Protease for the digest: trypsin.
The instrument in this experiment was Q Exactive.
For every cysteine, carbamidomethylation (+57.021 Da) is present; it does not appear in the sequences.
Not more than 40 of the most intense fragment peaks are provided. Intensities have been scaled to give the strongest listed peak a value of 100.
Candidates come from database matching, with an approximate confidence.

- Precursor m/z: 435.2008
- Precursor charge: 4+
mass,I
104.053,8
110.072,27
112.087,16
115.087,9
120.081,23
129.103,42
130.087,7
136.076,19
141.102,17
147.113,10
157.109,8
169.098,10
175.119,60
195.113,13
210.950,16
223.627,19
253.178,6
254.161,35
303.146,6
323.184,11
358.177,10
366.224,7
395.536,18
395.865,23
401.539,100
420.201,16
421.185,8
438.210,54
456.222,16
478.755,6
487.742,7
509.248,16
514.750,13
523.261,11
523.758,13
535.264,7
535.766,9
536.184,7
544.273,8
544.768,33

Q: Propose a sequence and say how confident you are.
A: RPS[Phospho]DPAYRPGDRDR
Chance of being right: 0.95
Competing matches: none found

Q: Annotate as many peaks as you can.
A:
ion	m/z
imm(R-NH3)	112.087
imm(Y)	136.076
internal-PA-CO	141.102
y1-H2O	157.109
internal-PA	169.098
y1	175.119
y3++	223.627
b2	254.161
b3-H3PO4	323.184
y6++	358.177
y10+++	401.539
b4-H3PO4	438.210
y8-NH3++	509.248
b5-H3PO4	535.264
b4	536.184
y9-H2O++	544.273
y9-NH3++	544.768